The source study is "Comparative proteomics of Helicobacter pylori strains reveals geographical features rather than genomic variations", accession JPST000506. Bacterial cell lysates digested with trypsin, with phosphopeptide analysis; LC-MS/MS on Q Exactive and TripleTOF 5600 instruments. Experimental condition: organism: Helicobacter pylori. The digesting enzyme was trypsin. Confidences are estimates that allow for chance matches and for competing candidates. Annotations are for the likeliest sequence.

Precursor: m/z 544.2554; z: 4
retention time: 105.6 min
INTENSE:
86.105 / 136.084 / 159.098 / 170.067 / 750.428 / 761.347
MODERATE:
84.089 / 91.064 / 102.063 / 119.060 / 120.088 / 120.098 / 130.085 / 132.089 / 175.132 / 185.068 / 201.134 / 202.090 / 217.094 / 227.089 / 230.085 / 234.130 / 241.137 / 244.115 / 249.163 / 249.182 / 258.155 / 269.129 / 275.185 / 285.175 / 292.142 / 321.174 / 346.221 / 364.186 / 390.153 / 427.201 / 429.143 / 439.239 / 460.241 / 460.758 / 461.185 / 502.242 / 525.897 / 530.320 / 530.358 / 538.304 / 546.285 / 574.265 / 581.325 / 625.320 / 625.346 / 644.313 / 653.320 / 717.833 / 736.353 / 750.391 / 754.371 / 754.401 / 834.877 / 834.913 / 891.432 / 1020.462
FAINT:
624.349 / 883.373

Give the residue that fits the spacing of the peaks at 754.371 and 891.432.
Subtraction gives 137.061, which matches the residue mass of histidine (H) (137.059).

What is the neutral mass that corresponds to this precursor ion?
Neutral mass = 4 × (m/z − 1.00728) = 2172.992 Da.

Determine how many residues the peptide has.
It contains 17 residues.

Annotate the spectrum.
249.163: a2 | 364.186: a3 | 538.304: y4 | 625.320: y5 | 644.313: y10-H2O(2+) | 653.320: y10(2+) | 717.833: y11(2+) | 736.353: y6-H2O | 754.371: y6 | 761.347: y12(2+) | 834.877: y13(2+) | 891.432: y7 | 1020.462: y8

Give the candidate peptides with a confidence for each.
YLDNFSEEREHESVTYR
Est. probability: 99%

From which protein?
Protein translocase subunit SecA (secA, O25475, Helicobacter pylori), residues 799 to 815.

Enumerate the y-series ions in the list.
y4, y5, y6, y7, y8, y10, y11, y12 and y13.